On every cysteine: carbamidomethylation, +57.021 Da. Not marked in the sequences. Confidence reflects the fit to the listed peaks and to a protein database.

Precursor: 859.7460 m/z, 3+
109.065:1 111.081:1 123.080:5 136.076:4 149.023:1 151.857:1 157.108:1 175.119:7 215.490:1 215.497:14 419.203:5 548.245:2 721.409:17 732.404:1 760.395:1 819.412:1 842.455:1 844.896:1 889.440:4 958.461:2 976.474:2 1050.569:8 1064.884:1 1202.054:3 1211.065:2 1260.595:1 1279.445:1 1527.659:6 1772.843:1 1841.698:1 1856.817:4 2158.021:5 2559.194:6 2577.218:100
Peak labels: y(1) +R (175.12); y(5) (721.41); y(8) +LTD (1050.57); y(14)^2 (844.90); y(20)^2 (1211.07); b(3) +RFD (419.20); b(4) +E (548.25); b(6) +LV (760.40); b(7) +E (889.44); b(8) +S (976.47); b(13) (1527.66); b(16) +LTD (1856.82); b(20)^2 (1202.05); y(1)-18 (157.11); y(6)-17 (819.41); b(8)-18 (958.46); a(6) (732.40); precursor (2577.22); Y immonium (136.08)
Peptide: RFDELVESYSGEDLTDYNLRR (90%)
Modifications: none
Formula: C111H169N31O40
Calculated mass: 2576.2143 Da
Precursor error: +0.7 ppm
Intensity explained: 80%

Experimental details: Sample organism: Synechocystis sp. PCC 6803. Conditions of this sample: strain: PCC 6803; material: cells; genotype: wild type with plasmid pVZ322S expressing Slr1079-3xFLAG; treatment: bait: Slr1079-3xFLAG; time: 24 h after rhamnose induction; medium: CD medium (high-density cultivation); extract: anti-FLAG co-immunoprecipitation eluate. For digestion, trypsin was used. Instrument of acquisition: Q Exactive HF. Where isotope peaks gave a fragment's charge, it was converted to its singly charged m/z.